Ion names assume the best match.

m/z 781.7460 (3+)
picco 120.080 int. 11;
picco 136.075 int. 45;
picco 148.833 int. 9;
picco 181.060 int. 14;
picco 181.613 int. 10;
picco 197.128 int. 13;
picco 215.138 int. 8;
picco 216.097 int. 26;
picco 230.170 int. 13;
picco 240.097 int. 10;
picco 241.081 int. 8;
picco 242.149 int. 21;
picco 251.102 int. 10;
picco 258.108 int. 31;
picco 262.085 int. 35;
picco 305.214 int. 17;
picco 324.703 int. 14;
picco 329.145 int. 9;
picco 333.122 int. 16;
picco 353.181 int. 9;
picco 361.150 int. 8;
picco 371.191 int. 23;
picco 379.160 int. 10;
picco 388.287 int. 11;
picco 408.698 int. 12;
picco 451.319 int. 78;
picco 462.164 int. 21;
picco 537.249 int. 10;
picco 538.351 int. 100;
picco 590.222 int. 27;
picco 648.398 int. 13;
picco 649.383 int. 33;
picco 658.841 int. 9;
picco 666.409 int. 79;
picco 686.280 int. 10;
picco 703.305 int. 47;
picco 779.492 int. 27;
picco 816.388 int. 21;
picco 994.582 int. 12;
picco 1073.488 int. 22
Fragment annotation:
y1 +K(tmtpro): 451.319
y2 +S: 538.351
y3 +Q: 666.409
y4 +I: 779.492
y6 +SQ: 994.582
b2 +NM(ox): 262.085
b3 +A: 333.122
b4 +E: 462.164
b5 +Q: 590.222
b6 +I: 703.305
b7 +I: 816.388
b9 +QE: 1073.488
y3-H2O: 648.398
y3-NH3: 649.383
y3-H2O 2+: 324.703
b6-NH3: 686.280
int. SQ: 216.097
int. EQ-H2O: 240.097
int. QI: 242.149
int. YS: 251.102
int. EQ: 258.108
int. AEQ: 329.145
int. EQI-H2O: 353.181
int. YSQ-H2O: 361.150
int. EQI: 371.191
int. YSQ: 379.160
Y immonium: 136.075
cleaved tag: 305.214
Plausible peptides:
1. NM(ox)AEQIIQEIYSQIQSK(tmtpro) 99%
Molecular formula: C95[13C]7H168N24[15N]2O34S; Calculated mass: 2342.2113 Da; Precursor mass error: +2.1 ppm; Share of listed intensity explained: 86%; Backbone bonds with an ion: 12 of 16; Species: Homo sapiens

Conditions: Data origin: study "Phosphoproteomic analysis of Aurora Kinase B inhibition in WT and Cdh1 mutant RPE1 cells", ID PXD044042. Derived from Homo sapiens. The peptides come from proteins digested with trypsin. Instrument: Orbitrap Eclipse (fragmentation by HCD).